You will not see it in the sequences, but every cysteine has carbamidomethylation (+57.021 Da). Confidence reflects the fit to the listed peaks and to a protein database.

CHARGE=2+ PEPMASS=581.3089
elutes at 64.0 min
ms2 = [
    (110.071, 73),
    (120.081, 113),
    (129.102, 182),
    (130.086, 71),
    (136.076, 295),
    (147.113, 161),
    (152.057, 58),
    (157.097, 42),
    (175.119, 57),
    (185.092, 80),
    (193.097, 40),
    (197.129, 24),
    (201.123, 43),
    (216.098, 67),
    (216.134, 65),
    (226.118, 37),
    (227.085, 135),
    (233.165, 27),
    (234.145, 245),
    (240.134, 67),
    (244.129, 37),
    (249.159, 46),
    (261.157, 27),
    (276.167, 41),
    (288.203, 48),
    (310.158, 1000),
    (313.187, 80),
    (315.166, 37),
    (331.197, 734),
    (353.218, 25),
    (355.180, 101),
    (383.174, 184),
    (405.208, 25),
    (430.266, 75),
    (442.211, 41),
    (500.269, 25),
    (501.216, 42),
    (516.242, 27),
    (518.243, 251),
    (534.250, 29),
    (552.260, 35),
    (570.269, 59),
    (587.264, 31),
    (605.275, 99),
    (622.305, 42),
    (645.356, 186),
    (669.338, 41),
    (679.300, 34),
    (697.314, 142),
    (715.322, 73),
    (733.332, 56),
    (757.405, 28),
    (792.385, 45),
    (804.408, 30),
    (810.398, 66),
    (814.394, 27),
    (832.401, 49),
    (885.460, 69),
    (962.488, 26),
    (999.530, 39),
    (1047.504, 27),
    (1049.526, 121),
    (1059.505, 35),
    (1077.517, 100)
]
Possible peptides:
  YIQK(+226.08)DLR (confidence 40%)
  PSSLMNPSISK as its M+1 isotope (confidence 10%)
The fragments do not clearly separate these candidates.
Fragment annotation, assuming the first:
m/z 175.119: y(1)
m/z 288.203: y(2)
m/z 757.405: y(4)
m/z 885.460: y(5)
m/z 249.159: a(2)
m/z 136.076: imm. Y

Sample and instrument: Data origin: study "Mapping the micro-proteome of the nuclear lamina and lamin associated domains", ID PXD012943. The biological material was derived from Mus musculus. Proximity labelling (BioID with BioSITe peptide enrichment) in mouse fibroblasts maps proteins at the nuclear lamina and lamin-associated domains (LADs). Cells expressing BirA-m6A-tracer with DD-Dam-LMNB1 were grown with or without shield-1 ligand, and compared with LAP2β-BioID and BirA-m6A-tracer-only controls. Digestion protease: trypsin. Measured on LTQ Orbitrap (HCD).